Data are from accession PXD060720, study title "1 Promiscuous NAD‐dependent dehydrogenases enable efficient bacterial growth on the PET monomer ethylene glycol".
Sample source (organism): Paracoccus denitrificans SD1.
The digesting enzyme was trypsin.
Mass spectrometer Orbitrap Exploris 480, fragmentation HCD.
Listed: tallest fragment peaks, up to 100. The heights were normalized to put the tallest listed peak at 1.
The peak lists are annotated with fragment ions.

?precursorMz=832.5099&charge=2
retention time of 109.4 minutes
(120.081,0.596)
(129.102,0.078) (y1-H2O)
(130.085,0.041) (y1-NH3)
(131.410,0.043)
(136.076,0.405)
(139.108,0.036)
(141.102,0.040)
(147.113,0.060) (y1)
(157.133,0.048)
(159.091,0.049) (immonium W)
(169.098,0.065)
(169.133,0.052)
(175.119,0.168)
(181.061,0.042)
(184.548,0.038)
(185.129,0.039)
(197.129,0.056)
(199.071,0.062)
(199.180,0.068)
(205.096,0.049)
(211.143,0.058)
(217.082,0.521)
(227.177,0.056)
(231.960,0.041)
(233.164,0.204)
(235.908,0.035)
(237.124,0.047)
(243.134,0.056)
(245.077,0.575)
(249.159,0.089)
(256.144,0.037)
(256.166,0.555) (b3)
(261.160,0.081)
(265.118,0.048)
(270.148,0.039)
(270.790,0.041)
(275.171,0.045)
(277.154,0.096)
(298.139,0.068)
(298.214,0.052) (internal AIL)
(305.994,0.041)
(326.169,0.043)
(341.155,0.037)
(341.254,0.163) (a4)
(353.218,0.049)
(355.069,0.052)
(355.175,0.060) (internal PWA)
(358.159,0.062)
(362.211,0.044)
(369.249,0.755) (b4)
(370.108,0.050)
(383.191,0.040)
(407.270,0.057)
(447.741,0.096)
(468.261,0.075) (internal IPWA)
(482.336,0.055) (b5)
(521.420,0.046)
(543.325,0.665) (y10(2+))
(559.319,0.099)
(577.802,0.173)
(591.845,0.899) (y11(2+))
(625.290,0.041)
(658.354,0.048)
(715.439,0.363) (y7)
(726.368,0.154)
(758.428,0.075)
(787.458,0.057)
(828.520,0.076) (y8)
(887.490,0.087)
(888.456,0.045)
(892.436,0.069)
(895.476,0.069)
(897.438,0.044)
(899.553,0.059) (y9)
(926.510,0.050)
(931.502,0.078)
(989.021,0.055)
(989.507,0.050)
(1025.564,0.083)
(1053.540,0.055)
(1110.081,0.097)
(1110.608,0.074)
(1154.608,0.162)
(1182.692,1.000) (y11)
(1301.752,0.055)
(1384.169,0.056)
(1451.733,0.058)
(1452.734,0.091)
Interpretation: AAILIPWAIPTIVSAK
Certainty: near certain, 99%
Modified residues: none; Chemical formula: C81H134N18O19; Precursor mass error: -1.2 ppm; Cleavages seen: 8 of 15; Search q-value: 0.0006; Taxon: Paracoccus denitrificans; Residues the ladder does not order: A1-I3, P10-A15